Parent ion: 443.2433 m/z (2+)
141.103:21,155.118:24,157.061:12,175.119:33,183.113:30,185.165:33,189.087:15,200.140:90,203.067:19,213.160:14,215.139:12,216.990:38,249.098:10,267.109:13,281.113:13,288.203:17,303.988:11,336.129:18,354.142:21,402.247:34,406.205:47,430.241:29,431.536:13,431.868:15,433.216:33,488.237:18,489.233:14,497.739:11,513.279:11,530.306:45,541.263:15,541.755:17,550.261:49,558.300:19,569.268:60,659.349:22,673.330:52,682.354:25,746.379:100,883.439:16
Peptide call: VLDQPSAR
ID confidence: confident, 98%
PTMs: none
Calculated mass: 884.4716 Da
Precursor mass error: +0.5 ppm
Explained intensity: 17%
Protein: Pituitary adenylate cyclase-activating polypeptide (ADCYAP1, Q29W19)
Position in protein: 95-102
Species: Bos taurus
Order not shown by the fragments: V1-L2, P5-A7
Ions assigned: y6 (673.33), a2 (185.17), y1 (175.12), y4 (430.24), y5 (558.30), b2 (213.16)

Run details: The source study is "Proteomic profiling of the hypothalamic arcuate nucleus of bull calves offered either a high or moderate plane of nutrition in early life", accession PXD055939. Sample from Bos taurus. Sample details: material: hypothalamic arcuate nucleus. Peptides were generated by digestion with trypsin. Precursors were fragmented using HCD; instrument: Q Exactive HF.